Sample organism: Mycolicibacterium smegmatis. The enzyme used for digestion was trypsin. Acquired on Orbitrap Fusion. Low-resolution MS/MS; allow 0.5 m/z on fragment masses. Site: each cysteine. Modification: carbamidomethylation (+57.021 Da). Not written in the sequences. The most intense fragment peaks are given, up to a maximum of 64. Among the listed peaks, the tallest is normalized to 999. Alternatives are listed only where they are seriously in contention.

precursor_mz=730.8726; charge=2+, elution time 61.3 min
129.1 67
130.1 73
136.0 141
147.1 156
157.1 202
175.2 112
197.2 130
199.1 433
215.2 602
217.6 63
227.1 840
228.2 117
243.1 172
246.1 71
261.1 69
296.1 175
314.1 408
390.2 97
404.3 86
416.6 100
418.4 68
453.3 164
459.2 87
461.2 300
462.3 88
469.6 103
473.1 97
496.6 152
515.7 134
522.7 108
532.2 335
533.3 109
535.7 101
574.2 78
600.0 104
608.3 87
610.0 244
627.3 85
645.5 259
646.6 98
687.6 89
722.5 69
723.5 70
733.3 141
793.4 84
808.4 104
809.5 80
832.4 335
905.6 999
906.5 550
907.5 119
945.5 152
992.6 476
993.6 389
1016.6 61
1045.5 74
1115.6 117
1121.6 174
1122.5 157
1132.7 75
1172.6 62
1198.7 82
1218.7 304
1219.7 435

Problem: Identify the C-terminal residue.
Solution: Arginine, R.

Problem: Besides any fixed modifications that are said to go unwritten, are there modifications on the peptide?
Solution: Negative.

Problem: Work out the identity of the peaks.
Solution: imm. Y = 136.0 | y1-H2O = 157.1 | y1 = 175.2 | a2 = 215.2 | b2 = 243.1 | y4 = 390.2 | y9++ = 453.3 | y5 = 461.2 | y5 iso1 = 462.3 | y6 = 532.2 | y6 iso1 = 533.3 | y12++ = 610.0 | y7 = 645.5 | y7 iso1 = 646.6 | y8 = 808.4 | y9 = 905.6 | y9 iso1 = 906.5 | y10 = 992.6 | y11 = 1121.6 | y12 = 1218.7

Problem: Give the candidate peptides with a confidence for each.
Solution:
1) ELPESPYLAAASGR (99%)

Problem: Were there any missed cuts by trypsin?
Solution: No missed sites.